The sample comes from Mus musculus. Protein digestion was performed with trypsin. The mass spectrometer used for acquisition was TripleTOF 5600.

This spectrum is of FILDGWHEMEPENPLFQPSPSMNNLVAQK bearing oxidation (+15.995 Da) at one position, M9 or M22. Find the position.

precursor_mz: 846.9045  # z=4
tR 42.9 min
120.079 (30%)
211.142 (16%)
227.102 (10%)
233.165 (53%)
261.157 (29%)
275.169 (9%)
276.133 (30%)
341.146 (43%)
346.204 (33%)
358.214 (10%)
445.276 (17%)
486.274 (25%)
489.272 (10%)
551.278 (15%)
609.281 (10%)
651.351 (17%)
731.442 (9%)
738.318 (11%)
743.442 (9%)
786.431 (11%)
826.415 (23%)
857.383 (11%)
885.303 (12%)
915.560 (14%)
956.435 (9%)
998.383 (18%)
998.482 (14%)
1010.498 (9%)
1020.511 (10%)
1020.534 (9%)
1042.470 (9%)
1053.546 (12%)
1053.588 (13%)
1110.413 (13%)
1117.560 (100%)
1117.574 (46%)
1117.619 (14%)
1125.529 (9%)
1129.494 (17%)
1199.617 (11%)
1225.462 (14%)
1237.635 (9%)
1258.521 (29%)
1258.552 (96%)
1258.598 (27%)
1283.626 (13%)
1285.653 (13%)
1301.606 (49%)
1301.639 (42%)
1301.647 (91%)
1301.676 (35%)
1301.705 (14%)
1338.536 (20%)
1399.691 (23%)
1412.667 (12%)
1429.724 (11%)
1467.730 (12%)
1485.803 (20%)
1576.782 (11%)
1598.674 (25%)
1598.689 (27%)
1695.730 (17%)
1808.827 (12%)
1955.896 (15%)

Looking at y10 at 1117.574, b10 at 1258.552 and y12 at 1301.647, the match is with M22, not with M9. M22 bears the modification, and the peptide is FILDGWHEMEPENPLFQPSPSM[Oxidation]NNLVAQK.

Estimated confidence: 99%
Labelled peaks: 120.079 (Imm-F) | 211.142 (int PL) | 227.102 (int EP) | 233.165 (a2) | 261.157 (b2) | 275.169 (y2) | 276.133 (int FQ) | 341.146 (int PEN) | 346.204 (y3) | 358.214 (int PLF) | 445.276 (y4) | 489.272 (b4) | 551.278 (int PENPL) | 786.431 (y7) | 998.482 (b8) | 1020.511 (y9) | 1042.470 (b17^2) | 1117.574 (y10) | 1125.529 (b19-H2O^2) | 1129.494 (b9) | 1258.552 (b10) | 1258.598 (y22^2) | 1283.626 (y12-H2O) | 1301.647 (y12) | 1412.667 (y13-NH3) | 1429.724 (y13) | 1576.782 (y14) | 1598.689 (b13) | 1695.730 (b14) | 1808.827 (b15) | 1955.896 (b16)